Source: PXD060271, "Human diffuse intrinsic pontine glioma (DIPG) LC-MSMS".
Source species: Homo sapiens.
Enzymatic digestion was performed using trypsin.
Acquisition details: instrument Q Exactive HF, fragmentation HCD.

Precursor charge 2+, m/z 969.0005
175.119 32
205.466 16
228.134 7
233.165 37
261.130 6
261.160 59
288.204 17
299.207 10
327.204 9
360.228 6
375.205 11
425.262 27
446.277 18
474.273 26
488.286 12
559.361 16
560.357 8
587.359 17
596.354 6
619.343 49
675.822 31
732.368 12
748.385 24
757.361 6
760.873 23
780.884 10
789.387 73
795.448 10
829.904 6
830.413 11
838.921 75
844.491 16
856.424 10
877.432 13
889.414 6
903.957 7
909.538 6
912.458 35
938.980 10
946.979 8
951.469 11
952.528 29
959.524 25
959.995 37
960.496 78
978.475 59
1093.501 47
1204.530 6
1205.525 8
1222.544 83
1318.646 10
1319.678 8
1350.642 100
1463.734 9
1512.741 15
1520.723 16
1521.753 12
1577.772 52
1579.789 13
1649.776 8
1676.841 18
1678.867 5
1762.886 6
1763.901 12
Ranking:
  IFVGGIKEDTEEH[+57.0215]HLR [weak, 45%]
  LFVGGIKEDTEEH[+57.0215]HLR [weak, 45%]
Observed mass: 1935.986 Da
Fragment ions for the first candidate: 1350.64 y10, 1222.54 y9, 960.50 precursor-NH3++, 838.92 y14++, 789.39 y13++, 978.48 y7, 261.16 b2, 1577.77 y13, 619.34 y4, 1093.50 y8, 233.17 a2, 960.00 precursor-H2O++, 912.46 y15++, 175.12 y1, 675.82 y10++, 425.26 y3, 474.27 b5, 959.52 b9, 748.39 y5, 760.87 y12++, 1676.84 y14, 446.28 a5, 288.20 y2, 587.36 b6, 1520.72 y12, 559.36 a6, 844.49 b8, 1512.74 b13, 877.43 y6, 732.37 y11++, 830.41 y14-NH3++, 1318.65 b12, 299.21 int(GIK), 780.88 y13-NH3++, 327.20 int(VGGI), 1463.73 y11, 1649.78 b14, 1205.53 y9-NH3, 903.96 y15-NH3++, 228.13 int(GGI), 829.90 y14-H2O++, 1204.53 y9-H2O, 360.23 b3, 1762.89 b15